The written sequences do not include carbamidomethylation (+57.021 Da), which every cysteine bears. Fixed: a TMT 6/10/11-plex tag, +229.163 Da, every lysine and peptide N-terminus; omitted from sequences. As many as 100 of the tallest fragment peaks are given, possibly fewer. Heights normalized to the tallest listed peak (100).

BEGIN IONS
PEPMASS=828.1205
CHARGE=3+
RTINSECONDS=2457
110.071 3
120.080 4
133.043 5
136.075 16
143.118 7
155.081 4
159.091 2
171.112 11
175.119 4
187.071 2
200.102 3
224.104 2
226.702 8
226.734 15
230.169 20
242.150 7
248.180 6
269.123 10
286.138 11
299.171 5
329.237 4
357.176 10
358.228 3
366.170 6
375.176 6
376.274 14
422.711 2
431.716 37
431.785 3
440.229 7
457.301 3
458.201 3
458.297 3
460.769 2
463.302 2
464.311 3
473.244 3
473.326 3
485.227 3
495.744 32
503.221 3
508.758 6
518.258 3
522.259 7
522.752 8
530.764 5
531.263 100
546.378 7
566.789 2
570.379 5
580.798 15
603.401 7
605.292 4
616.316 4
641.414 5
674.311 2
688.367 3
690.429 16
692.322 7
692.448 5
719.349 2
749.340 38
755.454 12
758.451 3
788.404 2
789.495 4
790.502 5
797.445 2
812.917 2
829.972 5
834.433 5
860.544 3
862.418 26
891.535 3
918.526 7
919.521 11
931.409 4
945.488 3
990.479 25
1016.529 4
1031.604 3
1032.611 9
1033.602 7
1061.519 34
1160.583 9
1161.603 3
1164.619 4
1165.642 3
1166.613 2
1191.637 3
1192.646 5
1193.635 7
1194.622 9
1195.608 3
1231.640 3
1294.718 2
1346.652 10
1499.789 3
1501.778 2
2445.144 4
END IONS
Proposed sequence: VQIANYLCPGNYAVSGGLK, probability 90%
Formula: C106[13C]8H182N26[15N]2O31S
Theoretical neutral mass: 2481.3456 Da
Error: -2.4 ppm
Matched intensity: 17%
Cleavages seen: 14 of 18
Residues whose order the peaks leave open: P9-Y12, G17-L18
Explained peaks: 133.043 (imm. C(cam)); 136.075 (imm. Y); 230.169 (tag ion); 329.237 (b1); 376.274 (y1); 457.301 (b2); 546.378 (y3); 570.379 (b3); 603.401 (y4); 641.414 (b4); 690.429 (y5); 755.454 (b5); 789.495 (y6); 860.544 (y7); 918.526 (b6); 1031.604 (b7); 1191.637 (b8)

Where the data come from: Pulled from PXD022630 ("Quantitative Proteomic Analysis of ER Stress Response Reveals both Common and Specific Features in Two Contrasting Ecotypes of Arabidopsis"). The material is from Arabidopsis thaliana. Experimental condition: material: whole seedlings. The peptides result from digestion with trypsin. The peptide ions were fragmented by HCD; the mass spectrometer was Q Exactive.